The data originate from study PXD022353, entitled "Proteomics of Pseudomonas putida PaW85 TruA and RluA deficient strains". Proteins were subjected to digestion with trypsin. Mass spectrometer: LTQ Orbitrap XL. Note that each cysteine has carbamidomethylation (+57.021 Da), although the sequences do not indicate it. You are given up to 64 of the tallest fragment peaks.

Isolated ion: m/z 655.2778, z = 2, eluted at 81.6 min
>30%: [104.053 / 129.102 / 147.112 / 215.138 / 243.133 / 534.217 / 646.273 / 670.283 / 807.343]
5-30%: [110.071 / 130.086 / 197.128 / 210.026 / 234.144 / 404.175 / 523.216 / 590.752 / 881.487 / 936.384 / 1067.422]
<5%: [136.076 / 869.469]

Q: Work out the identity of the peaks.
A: {"y1 +K": 147.112, "y2 +S": 234.144, "y4 +EC": 523.216, "y5 +F": 670.283, "y6 +H": 807.343, "y6²⁺": 404.175, "y7 +E": 936.384, "y8 +M": 1067.422, "y8²⁺": 534.217, "y9²⁺ +L": 590.752, "b2 +EL": 243.133, "y1-H2O": 129.102, "y1-NH3": 130.086, "a2": 215.138, "parent-H2O²⁺": 646.273, "imm. M": 104.053, "imm. H": 110.071}

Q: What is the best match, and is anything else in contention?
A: {"ELMEHFECSK": "99%"}

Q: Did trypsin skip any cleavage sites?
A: No missed cleavages.